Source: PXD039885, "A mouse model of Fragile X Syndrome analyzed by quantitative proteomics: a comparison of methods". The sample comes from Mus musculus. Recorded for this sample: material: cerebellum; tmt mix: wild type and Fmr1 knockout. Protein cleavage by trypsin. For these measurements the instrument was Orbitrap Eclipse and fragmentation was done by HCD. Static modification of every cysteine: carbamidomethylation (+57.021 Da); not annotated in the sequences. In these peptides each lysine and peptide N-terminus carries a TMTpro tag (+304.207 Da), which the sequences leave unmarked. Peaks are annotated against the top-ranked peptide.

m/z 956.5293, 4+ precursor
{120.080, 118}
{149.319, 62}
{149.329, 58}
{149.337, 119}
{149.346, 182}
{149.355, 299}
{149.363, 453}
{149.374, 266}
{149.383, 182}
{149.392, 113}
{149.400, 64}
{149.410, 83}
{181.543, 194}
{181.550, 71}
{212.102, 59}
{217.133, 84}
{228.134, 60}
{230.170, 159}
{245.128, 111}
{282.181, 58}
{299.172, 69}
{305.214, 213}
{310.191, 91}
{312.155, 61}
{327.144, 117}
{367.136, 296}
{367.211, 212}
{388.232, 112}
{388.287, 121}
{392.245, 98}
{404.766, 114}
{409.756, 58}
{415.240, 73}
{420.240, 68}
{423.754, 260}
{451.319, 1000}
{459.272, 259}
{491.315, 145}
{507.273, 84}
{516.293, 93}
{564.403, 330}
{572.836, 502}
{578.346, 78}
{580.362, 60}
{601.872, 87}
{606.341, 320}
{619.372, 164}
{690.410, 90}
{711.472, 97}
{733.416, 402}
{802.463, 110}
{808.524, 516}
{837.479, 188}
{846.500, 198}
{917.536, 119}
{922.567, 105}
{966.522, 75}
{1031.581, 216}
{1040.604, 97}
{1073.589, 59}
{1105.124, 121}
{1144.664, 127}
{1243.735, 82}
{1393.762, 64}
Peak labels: 451.319 y1+ | 564.403 y2+ | 711.472 y3+ | 808.524 y4+ | 404.766 y4++ | 922.567 y5+ | 392.245 b1+ | 491.315 b2+ | 619.372 b3+ | 733.416 b4+ | 846.500 b5+ | 917.536 b6+ | 1031.581 b7+ | 1144.664 b8+ | 1243.735 b9+ | 1040.604 b14++ | 1105.124 b15++ | 299.172 int(NLA) | 690.410 int(GAKE) | 120.080 imm(F) | 305.214 whole tag
Sequence: SVQNLANLVEFGAKEPYM[+15.9949]EGVNPFIK
Confidence: secure
Modifications: oxidation on M18 | Molecular formula: C156[13C]21H279N35[15N]6O49S | Monoisotopic mass: 3822.0848 Da | Bond coverage: 16 of 25 | From protein: Ras GTPase-activating protein 1 (Rasa1, E9PYG6) | Residues the ladder does not order: E10-K14, P16-V21